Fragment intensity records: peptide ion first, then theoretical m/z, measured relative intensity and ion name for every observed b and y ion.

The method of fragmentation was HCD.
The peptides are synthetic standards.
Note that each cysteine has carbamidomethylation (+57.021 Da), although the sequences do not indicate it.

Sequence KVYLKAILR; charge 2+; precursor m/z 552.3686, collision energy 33
[175.119]=256 <y1>
[228.171]=69 <b2>
[288.203]=41 <y2>
[300.713]=19 <y5++>
[357.255]=28 <y6++>
[391.234]=44 <b3>
[401.287]=47 <y3>
[438.787]=300 <y7++>
[472.324]=265 <y4>
[488.321]=198 <y8++>
[504.318]=53 <b4>
[600.419]=493 <y5>
[632.413]=21 <b5>
[713.503]=338 <y6>
[876.567]=999 <y7>
[975.635]=328 <y8>

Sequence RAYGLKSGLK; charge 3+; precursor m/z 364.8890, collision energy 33
[147.113]=382 <y1>
[224.619]=5 <b4++>
[228.146]=143 <b2>
[260.197]=86 <y2>
[266.676]=16 <y5++>
[317.218]=139 <y3>
[323.218]=8 <y6++>
[345.208]=9 <b6++>
[351.729]=7 <y7++>
[388.724]=61 <b7++>
[391.209]=136 <b3>
[404.250]=555 <y4>
[417.235]=140 <b8++>
[433.261]=6 <y8++>
[448.230]=999 <b4>
[473.777]=13 <b9++>
[532.345]=207 <y5>
[561.314]=470 <b5>
[645.429]=13 <y6>
[689.409]=161 <b6>
[702.451]=26 <y7>
[776.441]=13 <b7>
[833.463]=52 <b8>

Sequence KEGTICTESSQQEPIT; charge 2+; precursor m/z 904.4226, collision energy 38
[120.066]=46 <y1>
[233.150]=407 <y2>
[258.145]=113 <b2>
[315.166]=72 <b3>
[330.202]=999 <y3>
[416.214]=118 <b4>
[459.245]=14 <y4>
[460.213]=22 <b8++>
[503.729]=22 <b9++>
[529.298]=292 <b5>
[689.329]=191 <b6>
[788.351]=16 <b14++>
[790.376]=124 <b7>
[919.419]=254 <b8>
[1006.451]=121 <b9>
[1093.483]=103 <b10>
[1221.542]=135 <b11>
[1349.600]=33 <b12>
[1478.643]=18 <b13>

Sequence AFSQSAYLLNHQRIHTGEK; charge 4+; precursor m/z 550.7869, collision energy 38
[147.113]=577 <y1>
[219.113]=694 <b2>
[276.155]=74 <y2>
[306.145]=92 <b3>
[333.177]=410 <y3>
[434.225]=715 <y4>
[484.767]=83 <y8++>
[536.958]=71 <y13+++>
[553.297]=459 <y9++>
[571.283]=279 <y5>
[610.318]=619 <y10++>
[666.860]=848 <y11++>
[684.367]=85 <y6>
[723.402]=999 <y12++>
[804.934]=763 <y13++>
[840.452]=656 <y14++>
[840.469]=656 <y7>
[883.958]=713 <b15++>
[883.968]=713 <y15++>
[968.527]=249 <y8>
[1105.586]=246 <y9>
[1219.629]=231 <y10>
[1332.713]=78 <y11>

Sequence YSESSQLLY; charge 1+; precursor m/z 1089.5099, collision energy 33
[182.081]=164 <y1>
[251.103]=999 <b2>
[295.165]=271 <y2>
[380.145]=694 <b3>
[467.177]=817 <b4>
[554.209]=291 <b5>
[682.268]=645 <b6>
[795.352]=617 <b7>
[908.436]=68 <b8>

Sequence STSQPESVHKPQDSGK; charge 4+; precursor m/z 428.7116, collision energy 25
[147.113]=14 <y1>
[189.087]=181 <b2>
[291.166]=73 <y3>
[299.491]=25 <y8+++>
[316.156]=12 <y6++>
[361.524]=14 <y10+++>
[380.203]=19 <y7++>
[404.178]=17 <b4>
[406.193]=21 <y4>
[436.890]=408 <y12+++>
[448.733]=127 <y8++>
[474.560]=44 <b13+++>
[498.267]=31 <y9++>
[501.230]=11 <b5>
[508.586]=28 <y14+++>
[534.252]=10 <y5>
[541.783]=178 <y10++>
[606.304]=61 <y11++>
[631.305]=165 <y6>
[654.831]=999 <y12++>
[711.336]=18 <b13++>
[759.400]=29 <y7>
[896.458]=38 <y8>
[1082.559]=14 <y10>

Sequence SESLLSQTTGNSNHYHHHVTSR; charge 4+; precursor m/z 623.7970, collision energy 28
[175.119]=11 <y1>
[217.082]=577 <b2>
[300.167]=40 <y5++>
[304.114]=280 <b3>
[363.199]=29 <y3>
[368.696]=45 <y6++>
[417.198]=159 <b4>
[437.226]=21 <y7++>
[462.267]=32 <y4>
[515.907]=43 <y13+++>
[518.757]=39 <y8++>
[530.282]=72 <b5>
[549.589]=112 <y14+++>
[583.272]=203 <y15+++>
[587.287]=40 <y9++>
[599.326]=60 <y5>
[617.314]=24 <b6>
[625.958]=169 <y16+++>
[644.308]=44 <y10++>
[654.969]=999 <y17+++>
[687.824]=57 <y11++>
[692.663]=769 <y18+++>
[730.358]=135 <y19+++>
[736.385]=38 <y6>
[744.846]=67 <y12++>
[759.369]=511 <y20+++>
[773.356]=288 <y13++>
[823.880]=308 <y14++>
[874.404]=499 <y15++>
[938.433]=77 <y16++>
[981.949]=265 <y17++>
[1038.491]=65 <y18++>

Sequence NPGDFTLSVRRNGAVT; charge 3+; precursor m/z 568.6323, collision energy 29
[120.066]=205 <y1>
[212.103]=96 <b2>
[219.134]=18 <y2>
[384.151]=11 <b4>
[436.757]=10 <y8++>
[480.273]=93 <y9++>
[536.815]=180 <y10++>
[587.339]=762 <y11++>
[660.873]=325 <y12++>
[718.386]=279 <y13++>
[746.897]=999 <y14++>
[792.916]=38 <b15++>
[795.423]=186 <y15++>

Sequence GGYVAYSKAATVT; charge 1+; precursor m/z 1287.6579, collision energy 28
[278.114]=51 <b3>
[377.182]=78 <b4>
[448.219]=282 <b5>
[590.351]=182 <y6>
[611.282]=290 <b6>
[677.383]=252 <y7>
[698.314]=253 <b7>
[826.409]=181 <b8>
[840.446]=122 <y8>
[897.446]=738 <b9>
[911.483]=103 <y9>
[968.484]=814 <b10>
[1010.552]=25 <y10>
[1069.531]=485 <b11>
[1168.600]=999 <b12>
[1173.615]=9 <y11>

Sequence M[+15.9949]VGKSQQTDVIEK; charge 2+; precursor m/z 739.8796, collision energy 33
[147.113]=999 <y1>
[247.111]=689 <b2>
[276.155]=776 <y2>
[389.239]=736 <y3>
[496.229]=645 <b9++>
[1047.532]=961 <y9>
[1232.648]=575 <y11>